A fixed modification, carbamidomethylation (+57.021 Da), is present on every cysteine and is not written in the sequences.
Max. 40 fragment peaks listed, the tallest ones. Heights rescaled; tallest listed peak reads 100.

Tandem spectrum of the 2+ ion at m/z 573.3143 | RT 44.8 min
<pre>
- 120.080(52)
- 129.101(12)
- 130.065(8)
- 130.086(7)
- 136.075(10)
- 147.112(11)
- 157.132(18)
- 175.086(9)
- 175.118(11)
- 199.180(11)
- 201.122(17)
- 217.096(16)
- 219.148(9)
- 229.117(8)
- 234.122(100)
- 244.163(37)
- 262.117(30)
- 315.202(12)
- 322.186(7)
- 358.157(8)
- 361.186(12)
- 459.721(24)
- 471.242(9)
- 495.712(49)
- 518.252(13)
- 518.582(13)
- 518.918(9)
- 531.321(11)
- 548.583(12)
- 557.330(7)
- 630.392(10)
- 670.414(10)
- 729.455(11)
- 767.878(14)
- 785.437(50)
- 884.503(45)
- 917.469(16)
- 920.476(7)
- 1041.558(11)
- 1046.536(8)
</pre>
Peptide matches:
1. NFVDIELAPK [confident]
Mods: none
Molecular formula: C53H84N12O16
Mass error: +1.1 ppm
Share of listed intensity explained: 58%
Bond coverage: 7 of 9
Measured neutral mass: 1144.614 Da
Order not shown by the fragments: N1-F2, E6-L7
Peak labels: y1 = 147.112, y2 = 244.163, y3 = 315.202, y5 = 557.330, y6 = 670.414, y7 = 785.437, y8 = 884.503, b2 = 262.117, b3 = 361.186, y1-18 = 129.101, y1-17 = 130.086, a2 = 234.122, internal-DI-28 = 201.122, internal-DI = 229.117, internal-DIE = 358.157, internal-DIEL = 471.242, immonium F = 120.080

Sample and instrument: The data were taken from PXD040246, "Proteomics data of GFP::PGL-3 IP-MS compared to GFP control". This sample is of Caenorhabditis elegans origin. Sample conditions: material: embryos; treatment: heat stress (26 °C); extract: GFP-Trap immunoprecipitation. The proteins underwent trypsin digestion. MS2 spectra: HCD, acquired on Orbitrap Exploris 480.